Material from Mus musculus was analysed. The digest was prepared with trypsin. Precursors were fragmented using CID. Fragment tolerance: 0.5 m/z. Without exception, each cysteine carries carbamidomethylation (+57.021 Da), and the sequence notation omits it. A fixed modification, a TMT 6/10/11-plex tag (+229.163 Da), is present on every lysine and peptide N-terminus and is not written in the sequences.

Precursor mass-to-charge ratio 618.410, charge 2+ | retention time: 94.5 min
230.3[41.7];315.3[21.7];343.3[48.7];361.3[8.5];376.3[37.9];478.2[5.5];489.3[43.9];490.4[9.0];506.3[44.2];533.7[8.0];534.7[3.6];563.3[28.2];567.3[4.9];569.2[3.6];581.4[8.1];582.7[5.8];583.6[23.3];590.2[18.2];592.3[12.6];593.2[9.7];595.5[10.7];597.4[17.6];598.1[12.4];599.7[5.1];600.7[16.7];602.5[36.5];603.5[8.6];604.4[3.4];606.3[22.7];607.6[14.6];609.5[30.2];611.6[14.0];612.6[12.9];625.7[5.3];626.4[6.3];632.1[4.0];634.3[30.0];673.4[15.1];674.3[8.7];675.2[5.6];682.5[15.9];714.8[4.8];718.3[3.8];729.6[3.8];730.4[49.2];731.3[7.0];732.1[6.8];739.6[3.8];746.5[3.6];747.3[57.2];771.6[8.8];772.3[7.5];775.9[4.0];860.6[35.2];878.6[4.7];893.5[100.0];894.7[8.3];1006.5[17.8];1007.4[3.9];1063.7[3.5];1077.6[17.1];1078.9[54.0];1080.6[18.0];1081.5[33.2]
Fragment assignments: {"a1": 315.3, "b1": 343.3, "y1": 376.3, "a2": 478.2, "y2": 489.3, "y2 M+1": 490.4, "b2": 506.3, "b3": 563.3, "y3": 602.5, "y3 M+1": 603.5, "a4": 606.3, "prec-H2O 2+": 609.5, "b4": 634.3, "y4": 673.4, "y4 M+1": 674.3, "y5": 730.4, "y5 M+1": 731.3, "b5": 747.3, "b6": 860.6, "y6": 893.5, "y6 M+1": 894.7}
Hits: {"LYGAILK": "99%"}
Modifications: only the fixed ones; Elemental formula: C54[13C]8H104N10[15N]2O13; Calculated monoisotopic mass: 1234.8055 Da; Matched intensity: 57%; From protein: Choline kinase alpha (Chka, O54804); Location: 143-149; Organism: Mus musculus; Order not fixed by the main ion series: none